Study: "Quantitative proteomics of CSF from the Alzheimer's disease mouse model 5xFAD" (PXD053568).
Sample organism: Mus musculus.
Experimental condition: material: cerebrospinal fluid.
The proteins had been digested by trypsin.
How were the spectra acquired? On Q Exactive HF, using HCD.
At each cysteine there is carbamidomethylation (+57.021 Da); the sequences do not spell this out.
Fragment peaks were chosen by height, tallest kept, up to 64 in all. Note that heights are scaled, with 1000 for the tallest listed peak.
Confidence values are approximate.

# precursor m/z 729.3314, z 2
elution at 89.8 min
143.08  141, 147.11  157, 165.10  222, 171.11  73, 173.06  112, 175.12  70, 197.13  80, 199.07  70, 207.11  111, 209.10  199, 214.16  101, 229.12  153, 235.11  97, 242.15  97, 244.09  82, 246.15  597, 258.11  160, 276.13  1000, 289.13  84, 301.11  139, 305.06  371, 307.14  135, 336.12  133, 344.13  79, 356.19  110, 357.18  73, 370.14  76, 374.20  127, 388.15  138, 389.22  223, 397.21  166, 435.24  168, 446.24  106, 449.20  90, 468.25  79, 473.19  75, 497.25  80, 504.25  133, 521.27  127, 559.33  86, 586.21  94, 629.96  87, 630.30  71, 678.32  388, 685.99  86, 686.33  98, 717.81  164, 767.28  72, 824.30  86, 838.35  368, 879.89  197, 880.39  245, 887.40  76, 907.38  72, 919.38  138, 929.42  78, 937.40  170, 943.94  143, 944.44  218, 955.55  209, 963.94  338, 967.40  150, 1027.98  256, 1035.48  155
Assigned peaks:
- 246.15: y2
- 389.22: int. IFQ
- 937.40: b9
- 229.12: y2-NH3
- 301.11: b3
- 919.38: b9-H2O
- 388.15: b4
- 504.25: y4-NH3
- 336.12: int. DYG
- 374.20: y3
- 521.27: y4
- 173.06: b2
- 356.19: y3-H2O
- 446.24: int. GIFQ
- 586.21: b6-H2O
- 449.20: int. DYGI
- 824.30: b8
- 370.14: b4-H2O
- 357.18: y3-NH3
- 767.28: b7
Proposed peptides:
  GDQSTDYGIFQIN: 99%
Elemental formula: C63H92N16O24
Calculated monoisotopic mass: 1456.6470 Da
Precursor mass error: +0.8 ppm
Matched intensity: 28%
Bonds covered: 8 of 12
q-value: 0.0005
From protein: Lysozyme C-2 (Lyz2, P08905)
Residues: 66-78
Specificity: one end was not made by the enzyme
Stretches of unproven order: G1-D2, T5-Y7, I12-N13